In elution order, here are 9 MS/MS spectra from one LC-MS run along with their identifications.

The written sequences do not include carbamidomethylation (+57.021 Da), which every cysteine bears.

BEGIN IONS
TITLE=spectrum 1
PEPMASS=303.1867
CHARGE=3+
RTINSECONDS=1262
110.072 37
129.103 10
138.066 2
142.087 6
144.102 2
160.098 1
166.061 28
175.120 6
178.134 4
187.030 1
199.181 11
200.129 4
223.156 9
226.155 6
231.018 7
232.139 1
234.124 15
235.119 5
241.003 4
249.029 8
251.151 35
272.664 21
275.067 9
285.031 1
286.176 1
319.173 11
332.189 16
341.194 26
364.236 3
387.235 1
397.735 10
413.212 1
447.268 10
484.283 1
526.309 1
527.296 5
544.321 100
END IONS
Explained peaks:
110.072: imm(H)
175.120: y1
199.181: a2
223.156: internal-IH-CO
226.155: internal-PK
232.139: y2
235.119: internal-HP
251.151: internal-IH
272.664: y5²⁺
319.173: y3
332.189: y6-H2O²⁺
341.194: y6²⁺
364.236: b3
397.735: y7²⁺
447.268: y4
526.309: y5-H2O
527.296: y5-NH3
544.321: y5
Call: LIHPKSGR
Estimated probability: 99%
Elemental formula: C40H70N14O10
Source protein: Adenylate kinase 2, mitochondrial (AK2, P54819)
Position in protein: 143-150

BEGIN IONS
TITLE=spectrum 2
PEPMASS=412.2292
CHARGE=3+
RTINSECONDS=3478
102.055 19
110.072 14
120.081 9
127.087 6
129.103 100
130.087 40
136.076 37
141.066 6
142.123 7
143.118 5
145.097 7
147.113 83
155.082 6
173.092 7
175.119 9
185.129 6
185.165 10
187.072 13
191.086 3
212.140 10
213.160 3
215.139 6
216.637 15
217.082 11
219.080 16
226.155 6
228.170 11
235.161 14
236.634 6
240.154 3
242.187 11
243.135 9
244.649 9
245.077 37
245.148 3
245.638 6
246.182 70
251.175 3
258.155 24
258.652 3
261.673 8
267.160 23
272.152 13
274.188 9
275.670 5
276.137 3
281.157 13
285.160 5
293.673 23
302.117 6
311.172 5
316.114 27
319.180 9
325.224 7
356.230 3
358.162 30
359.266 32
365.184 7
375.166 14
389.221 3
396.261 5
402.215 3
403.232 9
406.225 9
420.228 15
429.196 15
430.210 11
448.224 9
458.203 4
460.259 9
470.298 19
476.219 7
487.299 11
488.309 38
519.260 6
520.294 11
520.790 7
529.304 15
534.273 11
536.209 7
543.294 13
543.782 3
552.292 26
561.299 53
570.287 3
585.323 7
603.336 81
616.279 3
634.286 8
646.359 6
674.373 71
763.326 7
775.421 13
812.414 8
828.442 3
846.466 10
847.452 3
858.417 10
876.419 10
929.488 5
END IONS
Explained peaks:
102.055: imm(E)
129.103: y1-H2O
130.087: y1-NH3
145.097: internal-AT-CO
147.113: y1
155.082: internal-AT-H2O
173.092: internal-AT
185.165: internal-IV-CO
187.072: internal-AD
191.086: internal-M[+15.9949]A-CO
213.160: internal-IV
215.139: internal-EI-CO
217.082: internal-DE-CO
219.080: internal-M[+15.9949]A
228.170: y2-H2O
242.187: b2
243.135: internal-EI
245.077: internal-DE
246.182: y2
272.152: b5-H2O²⁺
276.137: internal-KM[+15.9949]
281.157: b5²⁺
316.114: internal-ADE
325.224: b3-CH4SO
358.162: internal-DEI
359.266: y3
365.184: b7-H2O²⁺
389.221: b3
396.261: b4-CH4SO
406.225: precursor-H2O³⁺
429.196: internal-ADEI
448.224: internal-KM[+15.9949]AT
460.259: b4
470.298: y4-H2O
488.309: y4
543.294: b5-H2O
552.292: y10-H2O²⁺
585.323: y5-H2O
603.336: y5
674.373: y6
775.421: y7
812.414: b8-CH4SO
828.442: y8-H2O
846.466: y8
876.419: b8
Call: IKM[+15.9949]ATADEIVK
Estimated probability: 99%
Elemental formula: C53H95N13O18S
Source protein: Triokinase/FMN cyclase (TKFC, Q3LXA3)
Position in protein: 229-239

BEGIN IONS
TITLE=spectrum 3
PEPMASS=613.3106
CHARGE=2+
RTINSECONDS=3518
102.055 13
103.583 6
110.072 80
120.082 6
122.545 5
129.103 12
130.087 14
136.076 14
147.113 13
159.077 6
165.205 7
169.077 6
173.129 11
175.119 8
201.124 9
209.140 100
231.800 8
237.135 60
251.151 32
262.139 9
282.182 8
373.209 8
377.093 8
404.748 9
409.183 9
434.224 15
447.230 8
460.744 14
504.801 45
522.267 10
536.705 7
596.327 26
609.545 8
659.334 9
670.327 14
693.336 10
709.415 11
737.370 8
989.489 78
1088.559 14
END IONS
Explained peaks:
110.072: imm(H)
129.103: y1-H2O
130.087: y1-NH3
147.113: y1
173.129: internal-VT-CO
201.124: internal-VT
209.140: a2
237.135: b2
262.139: y2
409.183: b4
434.224: y4
447.230: b9²⁺
522.267: b5
693.336: b7
989.489: y10
1088.559: y11
Call: HVGDLGNVTADK
Estimated probability: 90%
Other contenders: HVYRNFFN[+0.9840]K 5%
More than one sequence is compatible with the scan.
Elemental formula: C51H84N16O19

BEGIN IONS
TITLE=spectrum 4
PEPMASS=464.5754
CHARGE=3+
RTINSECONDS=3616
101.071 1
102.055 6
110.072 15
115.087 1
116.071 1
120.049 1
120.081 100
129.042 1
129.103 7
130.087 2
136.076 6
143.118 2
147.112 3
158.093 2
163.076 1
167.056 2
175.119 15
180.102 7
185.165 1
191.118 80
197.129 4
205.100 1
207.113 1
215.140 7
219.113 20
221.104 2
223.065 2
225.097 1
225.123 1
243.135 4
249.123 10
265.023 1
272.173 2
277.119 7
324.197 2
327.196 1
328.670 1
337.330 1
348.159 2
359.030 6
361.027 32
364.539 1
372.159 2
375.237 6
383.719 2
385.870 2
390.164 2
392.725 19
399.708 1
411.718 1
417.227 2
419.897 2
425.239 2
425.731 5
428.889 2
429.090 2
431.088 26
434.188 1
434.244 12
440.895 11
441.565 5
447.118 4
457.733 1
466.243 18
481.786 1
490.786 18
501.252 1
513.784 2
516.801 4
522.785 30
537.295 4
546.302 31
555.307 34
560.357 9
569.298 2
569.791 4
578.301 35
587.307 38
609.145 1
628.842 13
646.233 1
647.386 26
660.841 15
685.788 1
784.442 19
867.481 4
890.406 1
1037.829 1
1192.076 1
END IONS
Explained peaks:
102.055: imm(E)
110.072: imm(H)
120.081: imm(F)
158.093: y1-NH3
175.119: y1
191.118: a2
215.140: internal-EL-CO
219.113: b2
225.097: internal-HS
225.123: internal-EL-H2O
243.135: internal-EL
249.123: internal-FE-CO
277.119: internal-FE
324.197: y6²⁺
348.159: b3
375.237: y3
383.719: y7-H2O²⁺
392.725: y7²⁺
434.244: y8-CH4SO²⁺
440.895: y11³⁺
457.733: y8-NH3²⁺
466.243: y8²⁺
490.786: y9-CH4SO²⁺
513.784: y9-H2O²⁺
522.785: y9²⁺
555.307: y10-CH4SO²⁺
560.357: y5
578.301: y10-H2O²⁺
587.307: y10²⁺
628.842: y11-CH4SO²⁺
647.386: y6
660.841: y11²⁺
784.442: y7
867.481: y8-CH4SO
Call: AFELM[+15.9949]HSGKSIR
Estimated probability: 99%
Elemental formula: C60H98N18O18S
Source protein: Alcohol dehydrogenase class-3 (ADH5, P11766)
Position in protein: 358-369

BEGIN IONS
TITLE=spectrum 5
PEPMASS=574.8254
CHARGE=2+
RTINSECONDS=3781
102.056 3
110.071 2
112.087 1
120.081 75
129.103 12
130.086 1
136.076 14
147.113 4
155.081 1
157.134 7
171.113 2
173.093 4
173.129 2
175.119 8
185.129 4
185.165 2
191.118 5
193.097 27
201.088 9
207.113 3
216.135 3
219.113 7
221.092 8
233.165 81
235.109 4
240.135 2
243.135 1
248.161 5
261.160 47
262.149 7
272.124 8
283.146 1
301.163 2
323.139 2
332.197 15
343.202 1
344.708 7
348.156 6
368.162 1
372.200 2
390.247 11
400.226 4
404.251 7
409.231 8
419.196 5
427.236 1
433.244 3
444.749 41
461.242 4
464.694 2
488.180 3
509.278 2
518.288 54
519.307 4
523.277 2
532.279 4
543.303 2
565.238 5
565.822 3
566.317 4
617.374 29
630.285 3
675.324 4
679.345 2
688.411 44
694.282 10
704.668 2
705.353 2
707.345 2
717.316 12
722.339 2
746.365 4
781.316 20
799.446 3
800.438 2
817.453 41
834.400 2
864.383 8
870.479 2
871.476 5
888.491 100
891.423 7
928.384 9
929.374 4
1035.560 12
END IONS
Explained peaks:
102.056: imm(E)
112.087: imm(R-NH3)
120.081: imm(F)
171.113: internal-AV
173.093: internal-AE-CO
175.119: y1
191.118: internal-FA-CO
201.088: internal-AE
216.135: internal-KS
219.113: internal-FA
233.165: a2
261.160: b2
262.149: y2
272.124: internal-AEA
332.197: b3
344.708: y6²⁺
348.156: internal-FAE
390.247: y3
400.226: y7-H2O²⁺
409.231: y7²⁺
419.196: internal-FAEA
433.244: a4
444.749: y8²⁺
461.242: b4
509.278: y9-H2O²⁺
518.288: y9²⁺
532.279: b5
565.822: precursor-H2O²⁺
566.317: precursor-NH3²⁺
617.374: y5
688.411: y6
799.446: y7-H2O
817.453: y7
870.479: b8-NH3
888.491: y8
1035.560: y9
Call: LFAEAVQKSR
Estimated probability: 99%
Elemental formula: C51H85N15O15
Source protein: Carbamoyl-phosphate synthase [ammonia], mitochondrial (CPS1, P31327)
Position in protein: 1472-1481

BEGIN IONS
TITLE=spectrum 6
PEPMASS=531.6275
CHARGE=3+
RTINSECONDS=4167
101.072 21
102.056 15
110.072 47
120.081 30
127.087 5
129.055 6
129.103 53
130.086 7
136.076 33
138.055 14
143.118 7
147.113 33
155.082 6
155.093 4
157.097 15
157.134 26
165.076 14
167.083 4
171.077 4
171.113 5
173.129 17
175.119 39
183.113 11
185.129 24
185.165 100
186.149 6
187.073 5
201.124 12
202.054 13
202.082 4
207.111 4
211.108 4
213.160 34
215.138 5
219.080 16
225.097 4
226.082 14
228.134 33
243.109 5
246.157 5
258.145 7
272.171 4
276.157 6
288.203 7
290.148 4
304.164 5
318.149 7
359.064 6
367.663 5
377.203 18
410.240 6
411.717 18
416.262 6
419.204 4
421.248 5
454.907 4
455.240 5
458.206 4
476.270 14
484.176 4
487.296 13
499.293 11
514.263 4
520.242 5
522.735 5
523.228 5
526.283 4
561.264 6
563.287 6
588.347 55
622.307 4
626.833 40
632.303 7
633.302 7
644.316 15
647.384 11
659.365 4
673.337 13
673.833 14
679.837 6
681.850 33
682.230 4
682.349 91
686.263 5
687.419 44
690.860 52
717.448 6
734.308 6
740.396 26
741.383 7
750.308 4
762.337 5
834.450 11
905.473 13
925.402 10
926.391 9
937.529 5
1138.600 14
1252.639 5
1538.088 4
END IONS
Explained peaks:
101.072: imm(Q)
102.056: imm(E)
129.103: y1-H2O
130.086: y1-NH3
136.076: imm(Y)
147.113: y1
185.165: a2
213.160: b2
258.145: y2-H2O
276.157: y2
377.203: y3
476.270: y4
526.283: y9²⁺
626.833: y11²⁺
659.365: b12²⁺
681.850: y12-H2O²⁺
682.349: y12-NH3²⁺
690.860: y12²⁺
717.448: y6
740.396: y13²⁺
937.529: y8
1138.600: y10
1252.639: y11
Call: IVQNSNGYKIVTEK
Estimated probability: 99%
Elemental formula: C70H117N19O23
Source protein: UDP-glucose 6-dehydrogenase (UGDH, O60701)
Position in protein: 116-129

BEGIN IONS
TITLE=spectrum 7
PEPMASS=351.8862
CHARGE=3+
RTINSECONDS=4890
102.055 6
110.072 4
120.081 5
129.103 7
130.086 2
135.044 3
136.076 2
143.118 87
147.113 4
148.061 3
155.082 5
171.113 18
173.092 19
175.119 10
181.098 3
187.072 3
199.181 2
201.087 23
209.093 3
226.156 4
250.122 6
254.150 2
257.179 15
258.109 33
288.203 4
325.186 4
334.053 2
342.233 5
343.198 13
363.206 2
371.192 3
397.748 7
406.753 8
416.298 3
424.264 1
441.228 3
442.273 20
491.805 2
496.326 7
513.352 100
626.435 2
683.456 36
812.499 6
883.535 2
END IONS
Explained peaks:
102.055: imm(E)
143.118: a2
171.113: b2
173.092: internal-AE-CO
175.119: y1
187.072: internal-EG
201.087: internal-AE
226.156: internal-PK
257.179: y4²⁺
258.109: internal-AEG
288.203: y2
342.233: y6²⁺
343.198: a4
371.192: b4
397.748: y7-H2O²⁺
406.753: y7²⁺
416.298: y3
442.273: y8²⁺
491.805: y9²⁺
496.326: y4-NH3
513.352: y4
626.435: y5
683.456: y6
812.499: y7
883.535: y8
Call: AVAEGIPKLR
Estimated probability: 99%
Elemental formula: C47H84N14O13
Source protein: Methylmalonyl-CoA mutase, mitochondrial (MMUT, P22033)
Position in protein: 458-467

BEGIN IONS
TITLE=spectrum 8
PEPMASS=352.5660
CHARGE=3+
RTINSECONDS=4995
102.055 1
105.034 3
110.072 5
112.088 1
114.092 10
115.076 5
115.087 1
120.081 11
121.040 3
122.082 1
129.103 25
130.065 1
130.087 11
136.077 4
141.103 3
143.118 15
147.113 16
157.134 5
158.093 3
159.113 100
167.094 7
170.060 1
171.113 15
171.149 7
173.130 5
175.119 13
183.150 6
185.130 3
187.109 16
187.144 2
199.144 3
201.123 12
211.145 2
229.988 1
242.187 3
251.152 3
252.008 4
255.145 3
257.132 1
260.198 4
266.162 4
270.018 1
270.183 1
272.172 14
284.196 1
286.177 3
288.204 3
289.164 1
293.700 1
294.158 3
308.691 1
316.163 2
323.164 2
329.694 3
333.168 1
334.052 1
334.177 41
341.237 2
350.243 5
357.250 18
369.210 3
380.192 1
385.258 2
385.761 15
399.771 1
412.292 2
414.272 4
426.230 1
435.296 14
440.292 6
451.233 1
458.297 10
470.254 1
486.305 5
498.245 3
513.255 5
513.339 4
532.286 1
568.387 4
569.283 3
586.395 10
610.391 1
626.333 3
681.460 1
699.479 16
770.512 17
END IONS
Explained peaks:
129.103: y1-H2O
130.087: y1-NH3
143.118: internal-VA-CO
147.113: y1
157.134: internal-AL-CO
159.113: a2
171.113: internal-VA
171.149: internal-VV-CO
183.150: internal-PI-CO
185.130: internal-AL
187.109: b2
199.144: internal-VV
211.145: internal-PI
242.187: y2-H2O
260.198: y2
270.183: internal-VVA
284.196: internal-VAL
286.177: b3
293.700: y5²⁺
341.237: y6-H2O²⁺
350.243: y6²⁺
357.250: y3
385.761: y7²⁺
412.292: internal-VALK
414.272: internal-ALKT
435.296: y8²⁺
440.292: y4-H2O
458.297: y4
568.387: y5-H2O
586.395: y5
681.460: y6-H2O
699.479: y6
770.512: y7
Call: SVVALKTPIK
Estimated probability: 99%
Elemental formula: C49H90N12O13
Source protein: CDGSH iron-sulfur domain-containing protein 3, mitochondrial (CISD3, P0C7P0)
Position in protein: 39-48

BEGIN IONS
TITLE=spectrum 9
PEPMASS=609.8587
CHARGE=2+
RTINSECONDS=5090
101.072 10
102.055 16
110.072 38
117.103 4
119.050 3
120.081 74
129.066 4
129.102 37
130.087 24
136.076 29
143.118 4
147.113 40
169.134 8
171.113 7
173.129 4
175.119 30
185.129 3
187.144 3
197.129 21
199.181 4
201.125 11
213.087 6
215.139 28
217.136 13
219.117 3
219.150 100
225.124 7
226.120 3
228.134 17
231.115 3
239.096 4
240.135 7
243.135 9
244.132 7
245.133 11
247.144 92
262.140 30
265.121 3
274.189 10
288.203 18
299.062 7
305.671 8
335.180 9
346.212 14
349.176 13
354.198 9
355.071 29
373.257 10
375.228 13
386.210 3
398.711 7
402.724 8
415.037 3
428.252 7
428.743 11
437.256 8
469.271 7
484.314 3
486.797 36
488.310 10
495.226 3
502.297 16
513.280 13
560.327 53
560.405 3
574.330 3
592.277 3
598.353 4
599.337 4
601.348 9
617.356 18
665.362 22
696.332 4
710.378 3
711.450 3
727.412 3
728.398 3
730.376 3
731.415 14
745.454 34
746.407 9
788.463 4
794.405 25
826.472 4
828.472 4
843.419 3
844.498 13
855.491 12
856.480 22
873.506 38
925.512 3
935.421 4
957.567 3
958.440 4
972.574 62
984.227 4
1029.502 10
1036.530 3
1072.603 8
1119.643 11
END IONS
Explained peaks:
101.072: imm(Q)
102.055: imm(E)
120.081: imm(F)
129.102: y1-H2O
130.087: y1-NH3
147.113: y1
215.139: internal-EI-CO
219.150: a2
225.124: internal-EI-H2O
228.134: internal-VQ
243.135: internal-EI
244.132: y2-H2O
247.144: b2
262.140: y2
346.212: b3
375.228: y3
428.252: y7-H2O²⁺
428.743: y7-NH3²⁺
437.256: y7²⁺
484.314: internal-KEIL
486.797: y8²⁺
488.310: y4
560.327: y9²⁺
599.337: y5-H2O
601.348: precursor-NH3²⁺
617.356: y5
731.415: b6
745.454: y6
826.472: b7-H2O
844.498: b7
855.491: y7-H2O
856.480: y7-NH3
873.506: y7
957.567: b8
972.574: y8
1072.603: b9
1119.643: y9
Call: VFVQKEILDK
Estimated probability: 99%
Elemental formula: C57H95N13O16
Source protein: 4-trimethylaminobutyraldehyde dehydrogenase (ALDH9A1, P49189)
Position in protein: 294-303

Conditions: Material from Homo sapiens was analysed. Digestion was done with trypsin. Frag. method: HCD.